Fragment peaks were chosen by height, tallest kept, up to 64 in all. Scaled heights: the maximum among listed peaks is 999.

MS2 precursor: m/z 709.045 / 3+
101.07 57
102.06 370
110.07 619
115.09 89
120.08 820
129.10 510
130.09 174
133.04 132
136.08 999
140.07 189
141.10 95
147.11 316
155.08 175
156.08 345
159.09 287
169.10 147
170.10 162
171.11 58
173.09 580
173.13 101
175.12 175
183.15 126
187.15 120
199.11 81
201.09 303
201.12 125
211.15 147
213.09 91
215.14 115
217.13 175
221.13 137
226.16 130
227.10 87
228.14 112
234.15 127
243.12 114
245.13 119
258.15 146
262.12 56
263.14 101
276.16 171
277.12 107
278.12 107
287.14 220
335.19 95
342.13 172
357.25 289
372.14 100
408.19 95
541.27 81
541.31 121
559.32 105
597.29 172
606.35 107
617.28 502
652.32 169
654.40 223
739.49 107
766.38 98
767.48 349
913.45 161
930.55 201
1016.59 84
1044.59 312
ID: (+57.02)-VRVELLYNPAFC(+57.02)SLATSK
Confidence in the match: uncertain, 45%
Other candidates: VRVE(+57.02)LLYNPAFC(+57.02)SLATSK, outside chance, 15%
Peak labels under the best match:
101.07 57 none
102.06 370 imm E
110.07 619 none
115.09 89 none
120.08 820 imm F
129.10 510 a1
130.09 174 y1-NH3
133.04 132 imm C(cam)
136.08 999 imm Y
140.07 189 none
141.10 95 none
147.11 316 y1
155.08 175 none
156.08 345 none
159.09 287 none
169.10 147 none
170.10 162 none
171.11 58 none
173.09 580 none
173.13 101 none
175.12 175 none
183.15 126 none
187.15 120 none
199.11 81 none
201.09 303 none
201.12 125 none
211.15 147 none
213.09 91 none
215.14 115 none
217.13 175 none
221.13 137 none
226.16 130 none
227.10 87 none
228.14 112 none
234.15 127 y2
243.12 114 none
245.13 119 none
258.15 146 none
262.12 56 none
263.14 101 none
276.16 171 none
277.12 107 none
278.12 107 none
287.14 220 none
335.19 95 y3
342.13 172 none
357.25 289 none
372.14 100 none
408.19 95 none
541.27 81 y10++
541.31 121 b4
559.32 105 none
597.29 172 none
606.35 107 y6
617.28 502 none
652.32 169 none
654.40 223 b5
739.49 107 a6
766.38 98 y7
767.48 349 b6
913.45 161 y8
930.55 201 b7
1016.59 84 a8
1044.59 312 b8

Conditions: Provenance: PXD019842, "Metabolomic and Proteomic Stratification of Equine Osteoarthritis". Source organism: Equus caballus. Recorded for this sample: material: synovial fluid; extract: ProteoMiner depleted. Proteolysis was carried out with trypsin. The instrument used was Q Exactive.